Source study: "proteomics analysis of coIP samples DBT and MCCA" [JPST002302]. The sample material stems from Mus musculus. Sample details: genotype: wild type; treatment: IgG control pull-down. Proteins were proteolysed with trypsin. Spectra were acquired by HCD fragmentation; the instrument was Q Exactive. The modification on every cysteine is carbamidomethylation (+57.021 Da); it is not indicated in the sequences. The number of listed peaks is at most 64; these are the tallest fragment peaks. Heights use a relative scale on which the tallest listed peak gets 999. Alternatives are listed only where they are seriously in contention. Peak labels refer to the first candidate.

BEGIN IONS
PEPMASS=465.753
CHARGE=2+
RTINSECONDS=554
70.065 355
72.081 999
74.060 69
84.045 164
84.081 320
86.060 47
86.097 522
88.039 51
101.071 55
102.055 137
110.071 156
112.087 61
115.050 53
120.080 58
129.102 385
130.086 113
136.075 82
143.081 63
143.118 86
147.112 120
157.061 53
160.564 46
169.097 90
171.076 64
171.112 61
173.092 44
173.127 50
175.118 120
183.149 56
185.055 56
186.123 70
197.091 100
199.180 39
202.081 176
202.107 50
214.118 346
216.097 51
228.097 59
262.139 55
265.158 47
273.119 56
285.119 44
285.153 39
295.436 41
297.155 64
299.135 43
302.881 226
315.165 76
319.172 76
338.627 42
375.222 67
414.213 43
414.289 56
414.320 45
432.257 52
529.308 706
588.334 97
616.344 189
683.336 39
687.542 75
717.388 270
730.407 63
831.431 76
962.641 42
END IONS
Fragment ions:
y1: 175.118
y3: 319.172
y4: 432.257
y5: 529.308
y5^2: 265.158
y6: 616.344
y7: 717.388
y8: 831.431
b2: 214.118
b3: 315.165
b2-NH3: 197.091
b3-H2O: 297.155
a2: 186.123
int NT: 216.097
immonium P: 70.065
immonium V: 72.081
immonium T: 74.060
immonium L/I: 86.097
immonium R-NH3: 112.087
Possible peptides:
1. VNTSPISGR: confident
Mods: none; Formula: C38H67N13O14; Theoretical neutral mass: 929.4930 Da; Intensity explained: 53%; Bond coverage: 7 of 8; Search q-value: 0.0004; Species: Mus musculus; Neutral mass: 929.491 Da